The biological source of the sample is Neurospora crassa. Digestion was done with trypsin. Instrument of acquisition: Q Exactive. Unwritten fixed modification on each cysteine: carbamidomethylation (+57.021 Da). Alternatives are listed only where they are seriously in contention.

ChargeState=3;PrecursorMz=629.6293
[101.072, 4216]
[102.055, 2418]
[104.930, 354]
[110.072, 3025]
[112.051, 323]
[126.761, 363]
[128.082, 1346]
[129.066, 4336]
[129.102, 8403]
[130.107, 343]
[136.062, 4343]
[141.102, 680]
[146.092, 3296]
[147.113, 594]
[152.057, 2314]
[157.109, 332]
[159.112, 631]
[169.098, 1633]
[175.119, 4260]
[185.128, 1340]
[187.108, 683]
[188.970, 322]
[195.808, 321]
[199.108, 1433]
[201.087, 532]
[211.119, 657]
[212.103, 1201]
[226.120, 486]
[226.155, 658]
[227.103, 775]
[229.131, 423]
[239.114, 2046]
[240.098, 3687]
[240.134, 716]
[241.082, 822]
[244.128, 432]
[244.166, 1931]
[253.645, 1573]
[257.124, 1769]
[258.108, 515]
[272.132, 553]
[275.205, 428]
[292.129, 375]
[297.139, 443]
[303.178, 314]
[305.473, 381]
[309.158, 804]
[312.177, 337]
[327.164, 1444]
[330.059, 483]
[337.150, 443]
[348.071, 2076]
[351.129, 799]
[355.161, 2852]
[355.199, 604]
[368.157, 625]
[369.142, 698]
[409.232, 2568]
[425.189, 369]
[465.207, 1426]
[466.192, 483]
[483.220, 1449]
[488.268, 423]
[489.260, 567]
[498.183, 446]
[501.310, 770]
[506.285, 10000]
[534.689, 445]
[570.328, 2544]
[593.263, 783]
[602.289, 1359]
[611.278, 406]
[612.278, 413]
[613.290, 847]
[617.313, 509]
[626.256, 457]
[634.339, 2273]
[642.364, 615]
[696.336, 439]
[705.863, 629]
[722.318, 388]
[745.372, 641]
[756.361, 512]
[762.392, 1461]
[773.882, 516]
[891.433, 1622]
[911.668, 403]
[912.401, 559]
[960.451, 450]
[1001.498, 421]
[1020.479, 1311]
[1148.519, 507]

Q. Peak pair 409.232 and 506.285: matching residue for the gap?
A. Subtraction gives 97.053, which matches the residue mass of proline (P) (97.053).

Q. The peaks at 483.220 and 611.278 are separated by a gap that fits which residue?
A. Measured gap 128.058 versus residue mass 128.059: a match to glutamine (Q).

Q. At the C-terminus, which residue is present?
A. The residue is arginine (R).

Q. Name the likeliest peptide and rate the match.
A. QQPEQQQEEQQPPHR
Probability: 0.99

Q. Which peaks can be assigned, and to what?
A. 175.119 y1; 312.177 y2; 409.232 y3; 506.285 y4; 253.645 y4++; 634.339 y5; 762.392 y6; 891.433 y7; 1020.479 y8; 257.124 b2; 483.220 b4; 611.278 b5; 157.109 y1-H2O; 489.260 y4-NH3; 617.313 y5-NH3; 309.158 y5-NH3++; 745.372 y6-NH3; 239.114 b2-H2O; 240.098 b2-NH3; 337.150 b3-NH3; 465.207 b4-H2O; 466.192 b4-NH3; 593.263 b5-H2O; 722.318 b6-NH3; 101.072 a1; 229.131 a2; 199.108 int(PE-CO); 226.120 int(QP); 227.103 int(PE); 258.108 int(EQ); 355.161 int(QPE); 102.055 Imm-E; 110.072 Imm-H